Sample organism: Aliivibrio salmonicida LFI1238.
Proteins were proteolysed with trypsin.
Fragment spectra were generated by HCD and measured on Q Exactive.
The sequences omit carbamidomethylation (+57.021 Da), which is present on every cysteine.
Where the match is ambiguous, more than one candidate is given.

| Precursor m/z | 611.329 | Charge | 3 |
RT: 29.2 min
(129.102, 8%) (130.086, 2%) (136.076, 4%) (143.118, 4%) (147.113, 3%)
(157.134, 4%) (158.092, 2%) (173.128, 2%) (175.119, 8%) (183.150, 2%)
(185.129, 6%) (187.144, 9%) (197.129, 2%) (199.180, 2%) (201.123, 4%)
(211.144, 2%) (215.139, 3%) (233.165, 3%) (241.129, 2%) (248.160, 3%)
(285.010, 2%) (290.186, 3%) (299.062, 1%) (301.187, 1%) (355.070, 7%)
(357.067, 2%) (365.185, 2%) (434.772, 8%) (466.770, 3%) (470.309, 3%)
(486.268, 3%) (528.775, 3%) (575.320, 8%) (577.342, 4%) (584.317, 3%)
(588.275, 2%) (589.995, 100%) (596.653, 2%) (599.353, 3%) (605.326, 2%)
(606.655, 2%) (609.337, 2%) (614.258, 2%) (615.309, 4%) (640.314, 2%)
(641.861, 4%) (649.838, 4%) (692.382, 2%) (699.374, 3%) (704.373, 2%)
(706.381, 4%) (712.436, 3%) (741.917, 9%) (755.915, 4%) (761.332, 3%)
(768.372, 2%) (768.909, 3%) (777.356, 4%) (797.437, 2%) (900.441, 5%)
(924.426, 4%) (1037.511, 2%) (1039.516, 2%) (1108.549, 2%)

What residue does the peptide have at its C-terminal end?
R, arginine.

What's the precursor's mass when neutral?
Subtract 1.00728 from the m/z and multiply the result by 3: 1830.965 Da.

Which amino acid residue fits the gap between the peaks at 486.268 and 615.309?
The separation is 129.041, consistent with glutamate (E) at residue mass 129.043.

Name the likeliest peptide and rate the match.
TLRDELGDRLEIVM(ox)R (very strong)

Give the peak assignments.
158.092 = y1-17, 175.119 = y1, 187.144 = a2, 197.129 = b2-18, 215.139 = b2, 434.772 = y7-64^2, 466.770 = y7^2, 470.309 = y4-64, 486.268 = b4, 528.775 = b9^2, 577.342 = y10-64^2, 589.995 = parent-64^3, 599.353 = y5-64, 605.326 = parent-18^3, 609.337 = y10^2, 615.309 = b5, 649.838 = b11^2, 706.381 = b12^2, 712.436 = y6-64, 755.915 = b13^2, 900.441 = b8, 1039.516 = b9-17

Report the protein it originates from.
Phospho-2-dehydro-3-deoxyheptonate aldolase (aroG, B6ER72), residues 77 to 91.